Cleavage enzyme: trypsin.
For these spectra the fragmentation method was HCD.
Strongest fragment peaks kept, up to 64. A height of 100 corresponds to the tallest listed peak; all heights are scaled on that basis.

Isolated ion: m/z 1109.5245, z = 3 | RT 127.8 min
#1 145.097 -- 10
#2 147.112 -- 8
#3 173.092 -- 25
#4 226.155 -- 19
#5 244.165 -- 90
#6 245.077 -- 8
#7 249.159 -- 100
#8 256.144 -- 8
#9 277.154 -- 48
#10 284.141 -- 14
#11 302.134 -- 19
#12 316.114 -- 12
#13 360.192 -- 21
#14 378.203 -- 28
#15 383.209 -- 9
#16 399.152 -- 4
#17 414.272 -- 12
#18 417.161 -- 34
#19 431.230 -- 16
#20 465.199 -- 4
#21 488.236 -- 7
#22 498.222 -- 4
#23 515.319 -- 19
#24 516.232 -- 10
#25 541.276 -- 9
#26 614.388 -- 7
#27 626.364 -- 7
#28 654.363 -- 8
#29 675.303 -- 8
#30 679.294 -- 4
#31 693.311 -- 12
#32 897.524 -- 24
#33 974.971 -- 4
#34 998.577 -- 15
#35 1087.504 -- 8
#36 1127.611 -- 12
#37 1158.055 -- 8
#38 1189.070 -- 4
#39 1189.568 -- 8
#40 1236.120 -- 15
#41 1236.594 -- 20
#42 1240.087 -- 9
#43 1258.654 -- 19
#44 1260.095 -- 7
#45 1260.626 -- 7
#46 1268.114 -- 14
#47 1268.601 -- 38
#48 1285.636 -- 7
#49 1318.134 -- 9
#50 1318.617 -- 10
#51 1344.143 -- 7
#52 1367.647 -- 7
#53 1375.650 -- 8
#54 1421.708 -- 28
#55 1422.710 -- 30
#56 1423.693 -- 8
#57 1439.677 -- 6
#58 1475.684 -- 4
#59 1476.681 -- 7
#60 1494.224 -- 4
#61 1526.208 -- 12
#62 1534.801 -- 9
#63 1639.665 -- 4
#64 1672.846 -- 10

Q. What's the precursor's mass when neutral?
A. 3325.552 Da, from (m/z − 1.00728) × 3.

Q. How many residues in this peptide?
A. Peptide length = 29 residues.

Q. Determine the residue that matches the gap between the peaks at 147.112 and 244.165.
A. Subtraction gives 97.053, which matches the residue mass of proline (P) (97.053).

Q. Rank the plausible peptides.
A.
- YITAEDVGTSVQDM(ox)EHIYMETPWVTGIPK: confident

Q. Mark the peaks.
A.
y1: 147.112
y2: 244.165
y4: 414.272
y5: 515.319
y6: 614.388
y8: 897.524
y9: 998.577
y10: 1127.611
y11: 1258.654
y12: 1421.708
y13: 1534.801
y20++: 1189.070
y22++: 1268.114
y25++: 1439.677
b2: 277.154
b3: 378.203
b6: 693.311
y2-H2O: 226.155
y18-NH3++: 1087.504
b3-H2O: 360.192
b4-H2O: 431.230
b6-H2O: 675.303
b26-H2O++: 1476.681
a2: 249.159
internal-TA-CO: 145.097
internal-TA: 173.092
internal-ED: 245.077
internal-PW-CO: 256.144
internal-PW: 284.141
internal-TAE: 302.134
internal-AED: 316.114
internal-PWV: 383.209
internal-TAED: 417.161
internal-PWVTG: 541.276
internal-PWVTGI: 654.363
y20++ isotope: 1189.568
y12 isotope: 1422.710